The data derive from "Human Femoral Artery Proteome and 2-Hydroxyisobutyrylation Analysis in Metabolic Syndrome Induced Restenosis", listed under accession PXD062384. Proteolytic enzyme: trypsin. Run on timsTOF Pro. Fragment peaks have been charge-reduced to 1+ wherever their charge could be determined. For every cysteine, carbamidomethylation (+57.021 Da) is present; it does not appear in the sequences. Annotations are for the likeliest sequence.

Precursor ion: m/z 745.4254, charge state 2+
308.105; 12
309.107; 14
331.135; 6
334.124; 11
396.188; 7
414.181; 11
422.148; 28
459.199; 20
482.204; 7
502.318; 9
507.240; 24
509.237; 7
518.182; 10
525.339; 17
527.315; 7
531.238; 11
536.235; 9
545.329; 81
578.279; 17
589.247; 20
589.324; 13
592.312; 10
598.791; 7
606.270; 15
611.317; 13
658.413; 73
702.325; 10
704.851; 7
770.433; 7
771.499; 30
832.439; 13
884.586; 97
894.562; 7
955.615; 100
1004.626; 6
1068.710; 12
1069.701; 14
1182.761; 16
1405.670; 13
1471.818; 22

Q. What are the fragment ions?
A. 308.105 -> b2, 422.148 -> b3, 459.199 -> internal CNLA, 527.315 -> y5-18, 545.329 -> y5, 578.279 -> a5, 589.247 -> b5-17, 606.270 -> b5, 658.413 -> y6, 702.325 -> b6-17, 771.499 -> y7, 832.439 -> b7, 884.586 -> y8, 955.615 -> y9, 1068.710 -> y10, 1182.761 -> y11

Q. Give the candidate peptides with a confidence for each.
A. FCNLALLLPTVTK
How sure: 0.99
Other possibilities: nothing close

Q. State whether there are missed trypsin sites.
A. No site was missed.